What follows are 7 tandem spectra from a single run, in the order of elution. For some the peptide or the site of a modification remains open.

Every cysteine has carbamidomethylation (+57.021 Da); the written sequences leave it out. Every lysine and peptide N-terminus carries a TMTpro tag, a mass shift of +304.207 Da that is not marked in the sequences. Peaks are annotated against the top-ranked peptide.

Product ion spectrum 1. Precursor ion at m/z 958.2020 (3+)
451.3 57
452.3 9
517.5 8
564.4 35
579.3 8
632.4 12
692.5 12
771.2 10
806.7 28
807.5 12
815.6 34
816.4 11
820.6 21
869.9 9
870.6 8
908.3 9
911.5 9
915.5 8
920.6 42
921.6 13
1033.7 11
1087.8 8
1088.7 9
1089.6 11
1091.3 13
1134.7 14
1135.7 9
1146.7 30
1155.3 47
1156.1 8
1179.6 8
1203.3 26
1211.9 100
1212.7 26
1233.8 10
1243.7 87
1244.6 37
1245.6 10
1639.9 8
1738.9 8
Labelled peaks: 451.3 is y1 +K | 564.4 is y2 +I | 692.5 is y3 +Q | 920.6 is y5 +NN | 1033.7 is y6 +L | 1134.7 is y7 +T | 1233.8 is y8 +V | 815.6 is y12^2+ | 517.5 is b2 +VL | 632.4 is b3 +N(deam) | 915.5 is b6 +GPE | 1087.8 is b8 +GD | 1243.7 is b10 +GV | 771.2 is b13^2+ +PEA | 1639.9 is b14 +V | 820.6 is b14^2+ | 1738.9 is b15 +V | 869.9 is b15^2+ | 1091.3 is b19^2+ | 1155.3 is b20^2+ +Q | 1211.9 is b21^2+ +I | 911.5 is b16-H2O^2+ | 806.7 is y4 or y12-H2O^2+ | 452.3 is y1 isotope | 921.6 is y5 isotope | 1135.7 is y7 isotope | 1244.6 is b10 isotope
Candidate: VLN(deam)GPEGDGVPEAVVTLNNQIK
Probability: 0.95
Precursor mass error: +0.1 ppm; Intensity explained: 79%; Residues the ladder does not order: V1-L2, G4-E6, G7-D8, G9-V10, P11-A13

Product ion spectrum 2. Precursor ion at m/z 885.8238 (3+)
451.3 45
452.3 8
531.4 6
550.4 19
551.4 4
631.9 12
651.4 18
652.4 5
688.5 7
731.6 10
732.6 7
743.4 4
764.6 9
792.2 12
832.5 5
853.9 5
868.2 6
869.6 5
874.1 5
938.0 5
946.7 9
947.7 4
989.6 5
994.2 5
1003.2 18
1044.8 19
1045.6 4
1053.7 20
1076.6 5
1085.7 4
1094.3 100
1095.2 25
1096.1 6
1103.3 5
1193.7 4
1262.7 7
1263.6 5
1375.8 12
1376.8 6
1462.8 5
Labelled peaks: 451.3 is y1 +K | 550.4 is y2 +V | 651.4 is y3 +T | 764.6 is y4 +L | 1193.7 is y8 | 531.4 is b2 +LI | 832.5 is b5 +SLT | 1076.6 is b7 +DE | 1262.7 is b9 +N(deam)A | 1375.8 is b10 +L | 1462.8 is b11 +S | 946.7 is b15^2+ | 1003.2 is b16^2+ +L | 1053.7 is b17^2+ +T | 1103.3 is b18^2+ +V | 994.2 is b16-H2O^2+ | 1044.8 is b17-H2O^2+ | 1094.3 is b18-H2O^2+ | 631.9 is b9^2+ or y9-H2O^2+ | 731.6 is b4 or b11^2+ | 452.3 is y1 isotope | 551.4 is y2 isotope | 652.4 is y3 isotope | 1263.6 is b9 isotope
Candidate: LISLTDEN(deam)ALSGNEELTVK
Probability: 0.95
Precursor mass error: -0.6 ppm; Intensity explained: 76%; Residues the ladder does not order: L1-I2, S3-T5, D6-E7, N8-A9, G12-E15

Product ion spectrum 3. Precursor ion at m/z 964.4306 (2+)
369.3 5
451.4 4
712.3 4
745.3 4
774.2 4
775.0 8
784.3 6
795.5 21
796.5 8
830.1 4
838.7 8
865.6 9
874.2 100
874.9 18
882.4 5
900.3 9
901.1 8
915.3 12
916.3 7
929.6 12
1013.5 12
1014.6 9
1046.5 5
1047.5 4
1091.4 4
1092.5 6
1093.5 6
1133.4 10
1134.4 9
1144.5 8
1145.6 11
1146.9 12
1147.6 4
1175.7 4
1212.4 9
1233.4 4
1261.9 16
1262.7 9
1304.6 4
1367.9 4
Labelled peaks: 784.3 is y6 | 915.3 is y7 +M | 1046.5 is y8 +M | 1133.4 is y9 +S | 795.5 is b4 | 882.4 is b5 +S | 1013.5 is b6 +M | 1144.5 is b7 +M | 1304.6 is b8 +C | 796.5 is b4 isotope | 916.3 is y7 isotope | 1014.6 is b6 isotope | 1047.5 is y8 isotope
Candidate: LDYVSMMCNEQAY
Probability: 0.90
Precursor mass error: -1.0 ppm; Intensity explained: 27%; Residues the ladder does not order: L1-V4, N9-Y13

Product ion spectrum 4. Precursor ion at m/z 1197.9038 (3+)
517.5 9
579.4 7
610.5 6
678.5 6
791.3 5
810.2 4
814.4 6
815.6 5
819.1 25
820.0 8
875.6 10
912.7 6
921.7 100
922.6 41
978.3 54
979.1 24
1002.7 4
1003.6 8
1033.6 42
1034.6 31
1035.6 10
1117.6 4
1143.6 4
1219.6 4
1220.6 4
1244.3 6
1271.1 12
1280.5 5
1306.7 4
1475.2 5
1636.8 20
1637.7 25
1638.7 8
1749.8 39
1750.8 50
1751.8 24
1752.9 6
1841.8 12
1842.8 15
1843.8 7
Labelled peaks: 579.4 is y2 +QK | 678.5 is y3 +V | 1033.6 is y6 +PEE | 517.5 is y6^2+ | 1219.6 is y7 +W | 610.5 is y7^2+ | 1306.7 is y8 +S | 1841.8 is y12 | 921.7 is y12^2+ | 978.3 is y13^2+ +L | 814.4 is b4 | 1117.6 is b7 +STD | 1280.5 is b8 +Y | 1636.8 is b11 +DQI | 819.1 is b11^2+ | 1749.8 is b12 +L | 875.6 is b12^2+ | 912.7 is y12-H2O^2+ | 1637.7 is b11 isotope | 1750.8 is b12 isotope | 1842.8 is y12 isotope
Candidate: SQMYSTDYDQILPDCYSWPEEVQK as its M+1 isotope
Probability: 0.99
Intensity explained: 68%; Residues the ladder does not order: S1-Y4, S5-D7, D9-I11, P13-Y16, P19-E21, Q23-K24

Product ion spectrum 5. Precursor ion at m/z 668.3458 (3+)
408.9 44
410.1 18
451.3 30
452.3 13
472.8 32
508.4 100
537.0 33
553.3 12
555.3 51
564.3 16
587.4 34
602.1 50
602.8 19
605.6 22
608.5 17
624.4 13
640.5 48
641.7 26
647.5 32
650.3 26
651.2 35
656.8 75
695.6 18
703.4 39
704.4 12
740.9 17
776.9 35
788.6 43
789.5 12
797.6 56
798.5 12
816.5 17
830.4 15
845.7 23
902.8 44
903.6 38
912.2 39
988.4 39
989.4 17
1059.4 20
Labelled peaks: 410.1 is y3 +NNY | 830.4 is y6 +CFI | 988.4 is y8 +GT | 1059.4 is y9 +A | 703.4 is b4 | 816.5 is b5 +L | 508.4 is b7^2+ +QA | 537.0 is b8^2+ +G | 587.4 is b9^2+ +T | 740.9 is b11^2+ +CF | 797.6 is b12^2+ +I | 845.7 is b13-H2O^2+ | 704.4 is b4 isotope | 989.4 is y8 isotope
Candidate: VVAELQAGTCFINNY
Probability: 0.90
Precursor mass error: +0.1 ppm; Intensity explained: 35%; Residues the ladder does not order: V1-E4, C10-F11, N13-Y15

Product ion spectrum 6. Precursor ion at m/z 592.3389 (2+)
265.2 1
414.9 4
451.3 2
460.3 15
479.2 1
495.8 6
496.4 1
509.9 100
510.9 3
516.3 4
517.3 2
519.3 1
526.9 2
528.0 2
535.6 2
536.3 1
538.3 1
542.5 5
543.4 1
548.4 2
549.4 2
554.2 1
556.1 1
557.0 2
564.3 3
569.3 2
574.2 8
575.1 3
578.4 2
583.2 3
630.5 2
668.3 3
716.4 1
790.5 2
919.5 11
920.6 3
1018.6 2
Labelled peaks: 265.2 is y2 +VF | 517.3 is b2 +LV | 630.5 is b3 +L | 790.5 is b4 +C | 919.5 is b5 +E | 1018.6 is b6 +V | 920.6 is b5 isotope
Candidate: LVLCEVF
Probability: 0.85
Precursor mass error: -0.9 ppm; Intensity explained: 11%; Residues the ladder does not order: L1-V2

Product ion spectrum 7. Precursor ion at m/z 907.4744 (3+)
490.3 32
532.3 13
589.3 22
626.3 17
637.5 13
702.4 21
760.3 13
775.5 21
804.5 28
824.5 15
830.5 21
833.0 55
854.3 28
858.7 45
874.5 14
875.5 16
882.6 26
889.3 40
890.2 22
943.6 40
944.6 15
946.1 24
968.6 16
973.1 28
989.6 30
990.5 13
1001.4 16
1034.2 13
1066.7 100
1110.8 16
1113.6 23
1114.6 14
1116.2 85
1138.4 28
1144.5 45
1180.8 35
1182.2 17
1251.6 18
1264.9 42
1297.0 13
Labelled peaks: 490.3 is y4 | 589.3 is y5 +V | 702.4 is y6 +L | 830.5 is y7 +Q | 943.6 is y8 +L | 1113.6 is y10 +GI | 1144.5 is y21^2+ | 775.5 is b4 | 1251.6 is b8 | 626.3 is b8^2+ | 804.5 is b12^2+ | 833.0 is b13^2+ +G | 889.3 is b14^2+ +I | 946.1 is b15^2+ +L | 1066.7 is b17^2+ +QL | 1116.2 is b18^2+ +V | 1180.8 is b19^2+ +E | 1264.9 is b21-H2O^2+ | 944.6 is y8 isotope | 1114.6 is y10 isotope
Candidate: ELDLSN(deam)NCLGDAGILQLVESVR
Probability: 0.45
Competing matches: ELDLSNN(deam)CLGDAGILQLVESVR 0.40
The fragments leave the site open.

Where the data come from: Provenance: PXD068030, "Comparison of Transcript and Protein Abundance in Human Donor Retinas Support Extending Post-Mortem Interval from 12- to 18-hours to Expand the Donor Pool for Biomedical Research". Organism(s): Homo sapiens. Retina punches were lysed in SDS/TEAB by bead beating and sonication, then S-Trap trypsin digested and TMTpro 16-plex labelled. The mixture was split into 20 online high-pH fractions, then run on low-pH 140-min RP LC on an Orbitrap Eclipse with SPS-MS3. Experimental condition: material: retina (macular punch inferior to fovea); mixed in multiplex: post-mortem interval 12 h and 18 h, 7 donors; fraction: high pH fraction 26% acetonitrile. Proteins were cut into peptides with trypsin. Setup: Orbitrap Eclipse, CID. Fragment masses are of low resolution, good to about 0.5 m/z.